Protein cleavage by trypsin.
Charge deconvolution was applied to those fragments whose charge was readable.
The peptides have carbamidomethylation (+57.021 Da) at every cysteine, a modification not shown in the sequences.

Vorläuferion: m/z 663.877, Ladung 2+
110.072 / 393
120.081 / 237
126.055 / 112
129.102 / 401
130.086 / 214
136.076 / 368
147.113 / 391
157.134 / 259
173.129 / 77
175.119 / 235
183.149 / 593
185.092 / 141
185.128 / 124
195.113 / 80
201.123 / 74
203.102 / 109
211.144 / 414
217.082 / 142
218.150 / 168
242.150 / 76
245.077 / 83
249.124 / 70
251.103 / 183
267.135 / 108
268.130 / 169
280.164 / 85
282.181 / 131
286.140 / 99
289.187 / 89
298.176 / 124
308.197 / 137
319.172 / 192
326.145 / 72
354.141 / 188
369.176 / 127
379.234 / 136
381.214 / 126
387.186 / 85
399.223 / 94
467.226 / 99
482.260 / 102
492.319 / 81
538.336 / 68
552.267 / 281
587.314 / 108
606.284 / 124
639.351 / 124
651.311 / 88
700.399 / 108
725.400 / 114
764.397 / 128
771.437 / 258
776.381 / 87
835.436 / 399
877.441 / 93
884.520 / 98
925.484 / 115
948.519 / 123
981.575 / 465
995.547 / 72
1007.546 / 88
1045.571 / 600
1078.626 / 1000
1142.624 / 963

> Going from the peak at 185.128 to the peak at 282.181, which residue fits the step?
Difference 97.053, in line with proline (P) (residue mass 97.053).

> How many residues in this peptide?
13 residues.

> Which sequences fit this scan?
ALPPIALM[Oxidation]SQAAK 99%

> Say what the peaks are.
y1+ (147.113); y2+ (218.150); y3+ (289.187); y6+ (651.311); y7+ (764.397); y8+ (835.436); y9+ (948.519); y10+ (1045.571); y11+ (1142.624); b2+ (185.128); b3+ (282.181); b4+ (379.234); b5+ (492.319); y1-H2O+ (129.102); y1-NH3+ (130.086); y2-NH3+ (201.123); y6-CH4SO+ (587.314); y7-CH4SO+ (700.399); y8-CH4SO+ (771.437); y9-CH4SO+ (884.520); y10-CH4SO+ (981.575); y11-CH4SO+ (1078.626); a2+ (157.134); internal LPP (308.197); internal PPIALM[Oxidation] (639.351)

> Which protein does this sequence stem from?
Protein HIRA (LOC118266672, A0A9R0EIE6, Spodoptera frugiperda), residues 665 to 677; it is shared, with other genes numbering 2.

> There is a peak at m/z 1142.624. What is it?
Ion: y11+. m/z: 1142.624. Corresponds to the last 11 residues (PPIALMSQAAK), charge 1+.

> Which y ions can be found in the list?
y1, y2, y3, y6, y7, y8, y9, y10 and y11.